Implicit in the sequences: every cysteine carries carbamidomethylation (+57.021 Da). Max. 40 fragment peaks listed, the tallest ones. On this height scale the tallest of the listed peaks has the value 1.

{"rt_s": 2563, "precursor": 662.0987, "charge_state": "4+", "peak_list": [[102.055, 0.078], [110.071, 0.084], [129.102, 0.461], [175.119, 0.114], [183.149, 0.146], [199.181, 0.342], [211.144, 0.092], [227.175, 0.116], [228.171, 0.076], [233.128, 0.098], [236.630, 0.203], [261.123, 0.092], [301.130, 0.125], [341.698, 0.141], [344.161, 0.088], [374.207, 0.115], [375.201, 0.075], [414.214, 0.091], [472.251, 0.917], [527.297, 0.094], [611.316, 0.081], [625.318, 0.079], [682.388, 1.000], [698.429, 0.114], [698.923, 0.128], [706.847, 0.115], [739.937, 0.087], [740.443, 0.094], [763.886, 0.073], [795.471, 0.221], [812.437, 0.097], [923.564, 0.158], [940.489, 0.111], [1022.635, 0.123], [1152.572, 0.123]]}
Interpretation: IIYHLDGQET[Phospho]PYLVKLPLPAER (99%)
Chemical formula: C120H190N29O36P
Share of listed intensity explained: 86%
Bond coverage: 12 of 21
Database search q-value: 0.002
From protein: Segment polarity protein dishevelled homolog DVL-3 (DVL3, Q92997)
Protein's organism: Homo sapiens
Precursor neutral mass: 2644.366 Da
Stretches of unproven order: Y3-H4, L5-G7, E9-T10, P11-L13, P17-L18, A20-E21
Peak assignments:
mz,ion
682.39,y6
472.25,y4
199.18,a2
795.47,y7
236.63,y4++
923.56,y8
183.15,internal LP-CO
341.70,y6++
301.13,internal YH
1022.64,y9
1152.57,b10-H3PO4
227.18,b2
374.21,internal PYL
706.85,b12-H3PO4++
698.43,y12++
175.12,y1
940.49,b8
233.13,internal PY-CO
812.44,b7
527.30,b4
740.44,y13-H3PO4++ 13C
211.14,internal LP
261.12,internal PY
414.21,internal IYH
739.94,y13-H3PO4++
110.07,imm. H
625.32,b11-H3PO4++
102.06,imm. E
228.17,internal VK
375.20,y3

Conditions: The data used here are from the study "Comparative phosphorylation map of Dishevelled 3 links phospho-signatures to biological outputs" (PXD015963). This sample is of Homo sapiens origin. Experimental condition: strain: HEK293T; material: cells, anti-FLAG immunoprecipitate (DVL3 gel band); genotype: FLAG-DVL3 overexpression; treatment: PLK1 co-expression; extract: TiO2 phosphopeptide enrichment. Protein digestion was performed with trypsin. Precursors were fragmented using HCD; instrument: LTQ Orbitrap Elite.